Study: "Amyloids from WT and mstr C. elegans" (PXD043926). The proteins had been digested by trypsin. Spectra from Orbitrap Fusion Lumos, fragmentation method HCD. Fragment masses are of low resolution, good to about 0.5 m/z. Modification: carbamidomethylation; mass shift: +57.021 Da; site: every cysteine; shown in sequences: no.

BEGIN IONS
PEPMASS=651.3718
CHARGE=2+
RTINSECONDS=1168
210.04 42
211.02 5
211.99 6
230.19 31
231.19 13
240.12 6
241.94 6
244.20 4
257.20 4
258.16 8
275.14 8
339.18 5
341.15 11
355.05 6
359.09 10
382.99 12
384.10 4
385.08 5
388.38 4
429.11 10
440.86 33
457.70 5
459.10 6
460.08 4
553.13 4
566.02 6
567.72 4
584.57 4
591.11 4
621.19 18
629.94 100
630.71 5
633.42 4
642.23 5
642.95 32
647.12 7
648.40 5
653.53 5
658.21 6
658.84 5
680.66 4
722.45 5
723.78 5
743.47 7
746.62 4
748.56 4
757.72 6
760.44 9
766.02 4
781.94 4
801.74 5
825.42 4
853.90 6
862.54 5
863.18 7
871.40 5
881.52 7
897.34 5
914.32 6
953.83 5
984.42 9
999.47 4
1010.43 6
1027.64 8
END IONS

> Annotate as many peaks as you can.
275.14,y2 +QK
388.38,y3 +I
743.47,b6
914.32,b7 +K[+43.0058]
1027.64,b8 +I
257.20,y2-H2O
258.16,y2-NH3
897.34,b7-NH3
1010.43,b8-NH3

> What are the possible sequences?
NVMRELK[+43.0058]IQK (prob. 90%)